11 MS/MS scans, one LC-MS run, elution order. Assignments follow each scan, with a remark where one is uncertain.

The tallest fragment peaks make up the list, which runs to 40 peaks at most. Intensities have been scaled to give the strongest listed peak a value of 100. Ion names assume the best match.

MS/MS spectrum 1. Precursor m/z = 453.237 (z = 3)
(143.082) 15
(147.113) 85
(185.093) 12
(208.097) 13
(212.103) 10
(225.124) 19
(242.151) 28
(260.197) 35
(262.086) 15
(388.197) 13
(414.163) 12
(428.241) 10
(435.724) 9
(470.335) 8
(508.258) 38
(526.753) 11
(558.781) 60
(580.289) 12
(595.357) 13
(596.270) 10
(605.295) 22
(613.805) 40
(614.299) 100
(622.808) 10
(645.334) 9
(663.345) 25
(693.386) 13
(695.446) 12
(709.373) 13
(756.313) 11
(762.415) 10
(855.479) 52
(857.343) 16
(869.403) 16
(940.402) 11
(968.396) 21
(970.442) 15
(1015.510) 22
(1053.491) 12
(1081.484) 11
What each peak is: 147.113 (y1); 225.124 (b2-NH3); 242.151 (b2); 260.197 (y2); 262.086 (int(TC(cam))); 428.241 (y7++); 470.335 (y4); 508.258 (y8++); 558.781 (y9++); 613.805 (y10-H2O++); 614.299 (y10-NH3++); 622.808 (y10++); 695.446 (y6); 855.479 (y7); 968.396 (b8-NH3); 1015.510 (y8); 1081.484 (b9-NH3)
Assignment: LQTC(cam)C(cam)D(-h2o)KPLLK - highly likely, 90%
Elemental formula: C58H100N16O17S2; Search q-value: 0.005; Source protein: Albumin (Alb, P07724)

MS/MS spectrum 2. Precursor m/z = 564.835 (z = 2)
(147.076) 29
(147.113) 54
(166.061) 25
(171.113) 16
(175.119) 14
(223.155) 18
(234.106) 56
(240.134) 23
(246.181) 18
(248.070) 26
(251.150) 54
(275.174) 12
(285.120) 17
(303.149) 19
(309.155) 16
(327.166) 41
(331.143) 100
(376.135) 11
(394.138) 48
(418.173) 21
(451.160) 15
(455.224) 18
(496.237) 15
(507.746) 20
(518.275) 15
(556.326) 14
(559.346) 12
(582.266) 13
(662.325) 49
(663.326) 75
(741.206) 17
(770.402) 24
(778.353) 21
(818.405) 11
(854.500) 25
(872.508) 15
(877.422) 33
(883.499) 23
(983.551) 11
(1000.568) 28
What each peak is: 147.113 (y1); 240.134 (b2-NH3); 246.181 (y2); 556.326 (precursor-NH3++); 559.346 (y5); 770.402 (b7); 854.500 (y8-H2O); 872.508 (y8); 1000.568 (y9)
Assignment: KQT(fo)ALAELVK - highly likely, 85%
Elemental formula: C50H89N13O16; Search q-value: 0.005; Source protein: Albumin (Alb, P07724)

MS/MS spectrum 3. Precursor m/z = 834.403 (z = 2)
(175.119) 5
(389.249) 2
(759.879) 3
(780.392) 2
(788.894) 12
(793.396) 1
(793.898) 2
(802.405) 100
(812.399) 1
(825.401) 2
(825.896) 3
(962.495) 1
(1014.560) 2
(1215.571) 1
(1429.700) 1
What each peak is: 175.119 (y1); 389.249 (y3); 802.405 (precursor-CH4SO++); 825.401 (precursor-H2O++); 825.896 (precursor-NH3++); 1014.560 (y9); 1429.700 (b13-CH4SO)
Assignment: M(ox)QQVEASLQPETLR + a sodium ion in place of a proton (+21.982 Da) (site open) - about even, 40%

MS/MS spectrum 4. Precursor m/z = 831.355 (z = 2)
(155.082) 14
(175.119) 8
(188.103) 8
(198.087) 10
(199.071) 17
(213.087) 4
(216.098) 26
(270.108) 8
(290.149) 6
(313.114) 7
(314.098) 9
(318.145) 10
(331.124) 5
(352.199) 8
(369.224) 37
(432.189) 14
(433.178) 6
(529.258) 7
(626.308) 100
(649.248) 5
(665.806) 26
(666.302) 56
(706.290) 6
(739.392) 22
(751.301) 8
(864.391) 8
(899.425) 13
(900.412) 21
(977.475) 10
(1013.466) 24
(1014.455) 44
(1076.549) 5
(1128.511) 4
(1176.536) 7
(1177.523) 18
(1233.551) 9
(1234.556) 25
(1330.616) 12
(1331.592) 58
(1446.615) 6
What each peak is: 155.082 (int(PG)); 175.119 (y1); 188.103 (a2); 198.087 (b2-H2O); 199.071 (b2-NH3); 213.087 (int(DP)); 216.098 (b2); 270.108 (int(DPG)); 313.114 (b3-H2O); 314.098 (b3-NH3); 318.145 (int(PGY)); 331.124 (b3); 352.199 (y3-NH3); 369.224 (y3); 529.258 (y4); 626.308 (y5); 666.302 (y11++); 706.290 (int(PGYN(deam)C(cam)L)); 739.392 (y6); 899.425 (y7); 1014.455 (y8); 1177.523 (y9); 1331.592 (y11); 1446.615 (y12)
Assignment: NTDPGYN(deam)C(cam)LPC(cam)PPR - more likely than not, 65%

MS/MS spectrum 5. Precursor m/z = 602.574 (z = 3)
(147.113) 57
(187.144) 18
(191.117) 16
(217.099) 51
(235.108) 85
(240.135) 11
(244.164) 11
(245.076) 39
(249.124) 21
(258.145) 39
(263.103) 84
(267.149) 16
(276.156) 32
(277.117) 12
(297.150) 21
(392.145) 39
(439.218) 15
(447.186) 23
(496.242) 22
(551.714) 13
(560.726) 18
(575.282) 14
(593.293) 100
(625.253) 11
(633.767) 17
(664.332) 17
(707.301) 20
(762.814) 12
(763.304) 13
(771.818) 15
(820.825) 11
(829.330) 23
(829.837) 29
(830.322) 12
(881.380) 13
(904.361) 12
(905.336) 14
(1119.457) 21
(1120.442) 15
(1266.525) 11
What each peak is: nothing assigned
Assignment: no peptide assigned

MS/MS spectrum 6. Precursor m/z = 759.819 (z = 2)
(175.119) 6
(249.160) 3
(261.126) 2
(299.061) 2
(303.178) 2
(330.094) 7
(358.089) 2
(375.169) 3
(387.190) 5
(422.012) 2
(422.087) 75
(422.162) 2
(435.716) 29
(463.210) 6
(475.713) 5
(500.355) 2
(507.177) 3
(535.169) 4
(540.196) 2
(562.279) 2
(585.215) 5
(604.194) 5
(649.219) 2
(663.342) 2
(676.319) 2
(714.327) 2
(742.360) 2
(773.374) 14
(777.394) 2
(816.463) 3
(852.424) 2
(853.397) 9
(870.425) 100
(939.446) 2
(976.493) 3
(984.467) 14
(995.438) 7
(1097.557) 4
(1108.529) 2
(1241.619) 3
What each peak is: 175.119 (y1); 261.126 (int(M(ox)L)); 303.178 (y2); 358.089 (b3-CH4SO); 375.169 (int(M(ox)LN)); 387.190 (y6++); 422.087 (b3); 435.716 (y7++); 463.210 (y3); 507.177 (a4); 535.169 (b4); 562.279 (y4); 585.215 (b5-CH4SO); 649.219 (b5); 676.319 (y5); 773.374 (y6); 853.397 (y7-NH3); 870.425 (y7); 984.467 (y8); 1097.557 (y9)
Assignment: C(pyrocam)MM(ox)LNPPNVC(cam)QR - more likely than not, 65%; alternatively C(pyrocam)M(ox)MLNPPNVC(cam)QR - less likely, 5%
These differ only in where the modification sits.

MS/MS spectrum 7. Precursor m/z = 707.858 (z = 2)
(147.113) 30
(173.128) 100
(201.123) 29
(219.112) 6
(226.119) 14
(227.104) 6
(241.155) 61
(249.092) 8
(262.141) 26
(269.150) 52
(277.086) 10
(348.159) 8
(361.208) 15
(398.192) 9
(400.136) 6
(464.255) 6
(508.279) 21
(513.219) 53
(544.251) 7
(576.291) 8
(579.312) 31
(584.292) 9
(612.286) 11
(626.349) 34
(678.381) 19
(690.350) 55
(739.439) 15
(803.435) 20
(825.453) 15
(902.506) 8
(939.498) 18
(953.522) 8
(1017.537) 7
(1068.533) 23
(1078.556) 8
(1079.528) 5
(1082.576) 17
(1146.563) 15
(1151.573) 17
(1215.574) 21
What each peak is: 147.113 (y1); 241.155 (a2); 269.150 (b2); 398.192 (b3); 464.255 (y4); 513.219 (b4); 584.292 (a5); 612.286 (b5); 626.349 (y6-CH4SO); 690.350 (y6); 739.439 (y7-CH4SO); 803.435 (y7); 902.506 (y8); 1017.537 (y9); 1082.576 (y10-CH4SO); 1146.563 (y10)
Assignment: (+26)-LEEDVLPEM(ox)GIK - highly likely, 85%
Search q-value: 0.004; Source protein: Serine protease inhibitor A3K (Serpina3k, P07759)

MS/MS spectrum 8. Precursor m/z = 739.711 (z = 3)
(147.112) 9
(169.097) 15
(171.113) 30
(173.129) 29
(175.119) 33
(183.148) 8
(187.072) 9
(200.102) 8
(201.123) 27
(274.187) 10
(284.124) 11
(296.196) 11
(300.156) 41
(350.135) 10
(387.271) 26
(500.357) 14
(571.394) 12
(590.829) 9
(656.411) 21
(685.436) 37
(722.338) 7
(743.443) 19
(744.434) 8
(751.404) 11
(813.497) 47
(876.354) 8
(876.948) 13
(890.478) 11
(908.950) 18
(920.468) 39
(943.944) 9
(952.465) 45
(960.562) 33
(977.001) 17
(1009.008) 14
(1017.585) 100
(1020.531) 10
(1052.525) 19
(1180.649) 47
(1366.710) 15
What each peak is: 173.129 (a2); 175.119 (y1); 201.123 (b2); 296.196 (b3-H2O); 656.411 (y6); 743.443 (y7); 876.948 (y16-CH4SO++); 890.478 (y8); 908.950 (y16++); 920.468 (y17-CH4SO++); 943.944 (y17-NH3++); 952.465 (y17++); 1009.008 (y18++); 1020.531 (y19-CH4SO++); 1052.525 (y19++)
Assignment: LSISGNYNLETLM(ox)SPLGITR and a sodium ion in place of a proton (+21.982 Da), position not fixed by the fragments - about even, 40%

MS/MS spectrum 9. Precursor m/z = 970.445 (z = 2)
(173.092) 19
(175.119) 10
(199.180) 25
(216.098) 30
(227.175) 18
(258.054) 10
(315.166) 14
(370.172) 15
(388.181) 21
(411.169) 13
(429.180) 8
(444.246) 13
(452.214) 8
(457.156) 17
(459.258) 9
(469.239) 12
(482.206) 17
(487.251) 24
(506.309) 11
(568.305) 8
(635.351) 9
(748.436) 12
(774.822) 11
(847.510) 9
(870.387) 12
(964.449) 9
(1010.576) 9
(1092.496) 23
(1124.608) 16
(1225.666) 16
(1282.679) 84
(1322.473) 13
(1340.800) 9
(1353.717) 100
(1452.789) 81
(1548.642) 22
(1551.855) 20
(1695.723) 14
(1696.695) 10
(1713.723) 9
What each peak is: 199.180 (a2); 227.175 (b2); 870.387 (y7); 1548.642 (b13); 1695.723 (b14); 1696.695 (y14-NH3); 1713.723 (y14)
Assignment: ILTEQNQDQPEDDFII with a sodium ion in place of a proton (+21.982 Da) (unlocalised) - about even, 40%

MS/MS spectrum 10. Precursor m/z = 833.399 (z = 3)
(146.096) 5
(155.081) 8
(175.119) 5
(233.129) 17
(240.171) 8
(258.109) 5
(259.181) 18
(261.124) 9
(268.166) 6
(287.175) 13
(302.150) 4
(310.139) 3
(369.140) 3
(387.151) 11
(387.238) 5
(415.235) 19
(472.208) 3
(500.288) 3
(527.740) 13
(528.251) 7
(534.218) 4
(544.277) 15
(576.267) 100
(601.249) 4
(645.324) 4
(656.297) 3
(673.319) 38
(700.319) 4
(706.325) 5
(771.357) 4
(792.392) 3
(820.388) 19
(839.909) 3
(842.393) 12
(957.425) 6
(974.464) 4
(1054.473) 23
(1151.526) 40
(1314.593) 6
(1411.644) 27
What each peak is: 155.081 (int(PG)); 175.119 (y1); 233.129 (int(PY-CO)); 258.109 (int(QE)); 259.181 (a2); 261.124 (int(PY)); 268.166 (int(PGI)); 287.175 (b2); 302.150 (int(FPG)); 310.139 (int(PPD)); 369.140 (int(QEE-H2O)); 387.151 (int(QEE)); 387.238 (a3); 415.235 (b3); 472.208 (y3); 527.740 (y9++); 534.218 (int(FQEE)); 544.277 (b4); 576.267 (y10++); 601.249 (y4); 645.324 (a5); 656.297 (b5-NH3); 673.319 (b5); 700.319 (y5); 706.325 (y12++); 771.357 (y6); 792.392 (a6); 820.388 (b6); 839.909 (y15++); 842.393 (y7); 957.425 (y8); 974.464 (b8); 1054.473 (y9); 1151.526 (y10); 1314.593 (y11); 1411.644 (y12)
Assignment: (+26)-LFQEEFPGIPYPPDAAVEC(cam)HR - highly likely, 90%
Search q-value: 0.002

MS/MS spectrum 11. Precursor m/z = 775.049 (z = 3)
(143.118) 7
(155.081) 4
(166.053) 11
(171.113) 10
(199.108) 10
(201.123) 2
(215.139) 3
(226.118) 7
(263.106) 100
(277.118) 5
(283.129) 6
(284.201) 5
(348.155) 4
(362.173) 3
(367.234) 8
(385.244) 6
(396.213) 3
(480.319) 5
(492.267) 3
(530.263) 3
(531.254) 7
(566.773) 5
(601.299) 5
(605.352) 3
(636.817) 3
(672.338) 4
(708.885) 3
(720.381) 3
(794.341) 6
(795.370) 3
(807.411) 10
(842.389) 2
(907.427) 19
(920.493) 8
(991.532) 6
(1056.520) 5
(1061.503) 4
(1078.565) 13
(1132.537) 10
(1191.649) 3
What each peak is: 143.118 (a2); 166.053 (y1); 171.113 (b2); 199.108 (y2-CH4SO); 201.123 (int(TV)); 215.139 (int(LT)); 263.106 (y2); 277.118 (int(FE)); 348.155 (int(FEA)); 362.173 (y3); 367.234 (b4-H2O); 385.244 (b4); 480.319 (b5-H2O)
Assignment: AVLTIDETGTEAAAATVFEAVPM(ox) - highly likely, 85%
Elemental formula: C101H163N23O37S; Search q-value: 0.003; Source protein: Alpha-1-antitrypsin 1-2 (Serpina1b, P22599)

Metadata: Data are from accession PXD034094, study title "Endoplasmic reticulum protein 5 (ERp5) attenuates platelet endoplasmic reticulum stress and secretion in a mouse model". The specimen is from Mus musculus. The study asks how loss of the intracellular protein disulphide isomerase ERp5 (Pdia6) affects platelet ER stress and secretion, using mice with a platelet-specific ERp5 knockout (Pf4Cre+/ERp5fl/fl) and wild-type controls. Platelet lysates and thrombin-activated releasates were profiled by label-free proteomics. The proteins underwent trypsin digestion. Acquisition details: instrument Q Exactive HF, fragmentation HCD.